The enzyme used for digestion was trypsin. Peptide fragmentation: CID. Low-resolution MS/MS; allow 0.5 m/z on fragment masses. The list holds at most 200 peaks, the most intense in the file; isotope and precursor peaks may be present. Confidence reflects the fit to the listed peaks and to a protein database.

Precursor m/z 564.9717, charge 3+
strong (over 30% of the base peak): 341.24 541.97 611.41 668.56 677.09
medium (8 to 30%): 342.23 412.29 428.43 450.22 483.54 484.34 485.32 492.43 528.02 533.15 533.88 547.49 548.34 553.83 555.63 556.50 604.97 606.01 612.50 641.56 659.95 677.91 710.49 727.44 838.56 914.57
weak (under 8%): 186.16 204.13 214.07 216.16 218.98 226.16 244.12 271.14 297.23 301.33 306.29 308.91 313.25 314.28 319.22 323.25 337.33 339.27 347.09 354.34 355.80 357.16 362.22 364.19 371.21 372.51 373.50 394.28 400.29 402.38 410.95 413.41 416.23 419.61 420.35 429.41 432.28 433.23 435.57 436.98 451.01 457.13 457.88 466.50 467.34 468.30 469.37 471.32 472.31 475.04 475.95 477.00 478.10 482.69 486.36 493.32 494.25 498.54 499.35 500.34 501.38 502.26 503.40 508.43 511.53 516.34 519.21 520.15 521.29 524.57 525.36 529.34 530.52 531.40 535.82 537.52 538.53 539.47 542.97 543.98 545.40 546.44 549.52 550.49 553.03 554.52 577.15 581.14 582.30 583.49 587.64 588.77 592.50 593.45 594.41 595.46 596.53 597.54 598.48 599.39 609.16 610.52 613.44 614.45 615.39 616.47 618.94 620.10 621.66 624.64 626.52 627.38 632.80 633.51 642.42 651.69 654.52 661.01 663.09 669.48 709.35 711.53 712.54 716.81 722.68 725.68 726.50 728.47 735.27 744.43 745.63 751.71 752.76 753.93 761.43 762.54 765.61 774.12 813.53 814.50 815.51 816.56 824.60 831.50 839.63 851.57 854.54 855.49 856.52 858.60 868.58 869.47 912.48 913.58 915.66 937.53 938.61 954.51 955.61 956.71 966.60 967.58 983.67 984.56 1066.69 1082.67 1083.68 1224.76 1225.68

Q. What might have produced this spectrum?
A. KDIQNQQQVQAAPPK (0.99)

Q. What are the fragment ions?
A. 677.09 = b12++, 341.24 = y3, 611.41 = y6, 541.97 = b9++, 492.43 = b8++, 641.56 = b11++, 710.49 = y7, 838.56 = y8, 606.01 = b10++, 612.50 = y6 iso1, 412.29 = y4, 428.43 = b7++, 604.97 = y11++, 727.44 = b6, 355.80 = y7++, 711.53 = y7 iso1, 855.49 = b7, 599.39 = b5, 839.63 = y8 iso1, 594.41 = y6-NH3, 966.60 = y9, 728.47 = b6 iso1, 1082.67 = b9, 983.67 = b8, 468.30 = b4-NH3, 582.30 = b5-NH3, 323.25 = y3-H2O, 413.41 = y4 iso1, 984.56 = b8 iso1, 856.52 = b7 iso1, 967.58 = y9 iso1, 595.46 = y6-NH3 iso1, 1083.68 = b9 iso1, 583.49 = b5-NH3 iso1